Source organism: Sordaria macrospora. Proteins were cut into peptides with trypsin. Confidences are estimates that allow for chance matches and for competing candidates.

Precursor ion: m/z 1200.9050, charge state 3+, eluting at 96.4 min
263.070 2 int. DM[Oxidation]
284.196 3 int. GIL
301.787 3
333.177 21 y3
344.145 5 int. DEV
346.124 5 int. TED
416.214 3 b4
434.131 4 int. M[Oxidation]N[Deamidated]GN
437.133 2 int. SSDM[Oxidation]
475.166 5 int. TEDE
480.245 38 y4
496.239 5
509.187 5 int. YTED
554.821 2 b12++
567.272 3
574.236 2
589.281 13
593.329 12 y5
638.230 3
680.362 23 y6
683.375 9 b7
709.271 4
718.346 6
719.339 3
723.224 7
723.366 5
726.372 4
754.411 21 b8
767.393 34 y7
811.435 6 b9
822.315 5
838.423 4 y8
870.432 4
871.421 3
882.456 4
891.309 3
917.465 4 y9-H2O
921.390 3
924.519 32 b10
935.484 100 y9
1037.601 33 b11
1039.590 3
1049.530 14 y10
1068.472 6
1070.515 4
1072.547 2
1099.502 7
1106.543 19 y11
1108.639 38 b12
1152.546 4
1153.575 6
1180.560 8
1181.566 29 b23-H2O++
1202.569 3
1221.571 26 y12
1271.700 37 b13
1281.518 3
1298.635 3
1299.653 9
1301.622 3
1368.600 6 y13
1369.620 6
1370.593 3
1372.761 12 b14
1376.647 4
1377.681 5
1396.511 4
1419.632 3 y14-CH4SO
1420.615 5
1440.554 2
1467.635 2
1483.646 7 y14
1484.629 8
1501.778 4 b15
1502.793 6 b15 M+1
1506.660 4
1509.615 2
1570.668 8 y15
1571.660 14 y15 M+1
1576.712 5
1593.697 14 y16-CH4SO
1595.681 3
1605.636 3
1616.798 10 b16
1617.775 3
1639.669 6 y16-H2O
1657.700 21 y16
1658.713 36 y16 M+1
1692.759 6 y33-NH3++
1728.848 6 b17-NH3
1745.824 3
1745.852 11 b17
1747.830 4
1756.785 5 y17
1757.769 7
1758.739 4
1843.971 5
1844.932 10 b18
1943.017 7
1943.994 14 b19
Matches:
#1 KASEGPLAGILAYTEDEVVSSDM[Oxidation]N[Deamidated]GNPASSIFDAK (prob. 99%)
Formula: C154H242N38O59S
Share of listed intensity explained: 76%
Bond coverage: 27 of 34
Organism: Sordaria macrospora
Observed mass: 3599.693 Da
Order taken from the database: K1-E4, G5-L7, D33-K35